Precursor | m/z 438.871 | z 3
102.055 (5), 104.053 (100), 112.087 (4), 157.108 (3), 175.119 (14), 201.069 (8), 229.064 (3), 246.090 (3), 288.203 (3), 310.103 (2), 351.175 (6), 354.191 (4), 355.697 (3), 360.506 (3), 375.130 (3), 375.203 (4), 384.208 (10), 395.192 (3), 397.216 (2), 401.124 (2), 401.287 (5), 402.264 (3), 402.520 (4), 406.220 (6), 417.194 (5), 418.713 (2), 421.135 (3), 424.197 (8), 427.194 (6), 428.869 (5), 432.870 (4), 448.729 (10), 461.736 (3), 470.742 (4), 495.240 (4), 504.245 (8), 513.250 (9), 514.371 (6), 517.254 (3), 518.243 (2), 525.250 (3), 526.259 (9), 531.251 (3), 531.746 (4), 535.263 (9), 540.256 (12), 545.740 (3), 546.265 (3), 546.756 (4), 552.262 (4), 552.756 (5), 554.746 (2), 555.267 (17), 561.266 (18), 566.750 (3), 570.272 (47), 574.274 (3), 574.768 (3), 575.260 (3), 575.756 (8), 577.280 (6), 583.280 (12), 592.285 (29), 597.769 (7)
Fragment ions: no ion series assigned
Peptide: none found
Observed mass: 1313.591 Da

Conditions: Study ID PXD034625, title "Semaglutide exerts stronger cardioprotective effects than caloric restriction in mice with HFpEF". The material is from Mus musculus. Sample conditions: material: blood plasma. Cleavage enzyme: trypsin. Precursor fragmentation: HCD.